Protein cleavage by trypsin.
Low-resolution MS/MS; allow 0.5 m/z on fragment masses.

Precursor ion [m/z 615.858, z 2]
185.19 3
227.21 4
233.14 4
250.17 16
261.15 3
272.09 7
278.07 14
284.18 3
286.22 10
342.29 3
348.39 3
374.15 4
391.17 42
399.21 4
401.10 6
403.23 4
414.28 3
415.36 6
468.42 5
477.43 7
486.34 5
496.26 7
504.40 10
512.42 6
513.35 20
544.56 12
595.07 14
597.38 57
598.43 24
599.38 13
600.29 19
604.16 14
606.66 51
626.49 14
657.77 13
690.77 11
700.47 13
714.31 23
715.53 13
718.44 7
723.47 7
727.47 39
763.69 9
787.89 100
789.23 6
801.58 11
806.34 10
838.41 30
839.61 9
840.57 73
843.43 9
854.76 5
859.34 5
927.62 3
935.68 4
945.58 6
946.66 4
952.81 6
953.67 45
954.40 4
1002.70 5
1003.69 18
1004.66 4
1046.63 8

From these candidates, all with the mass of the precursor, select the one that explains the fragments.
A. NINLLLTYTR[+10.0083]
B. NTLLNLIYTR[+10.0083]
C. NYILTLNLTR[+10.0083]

Option C: NYILTLNLTR[+10.0083]. Matches among the b and y ions: 6 for A, 5 for B and 15 for C.

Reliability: firm
Peak annotations: 185.19 y1 +R[+10.0083]; 286.22 y2 +T; 399.21 y3 +L; 513.35 y4 +N; 626.49 y5 +L; 727.47 y6 +T; 840.57 y7 +L; 953.67 y8 +I; 477.43 y8++; 278.07 b2 +NY; 391.17 b3 +I; 504.40 b4 +L; 718.44 b6 +TL; 945.58 b8 +NL; 1046.63 b9 +T; 496.26 y4-NH3; 935.68 y8-H2O; 261.15 b2-NH3; 374.15 b3-NH3; 486.34 b4-H2O; 700.47 b6-H2O; 927.62 b8-H2O; 250.17 a2; 606.66 parent-H2O++; 946.66 b8 M+1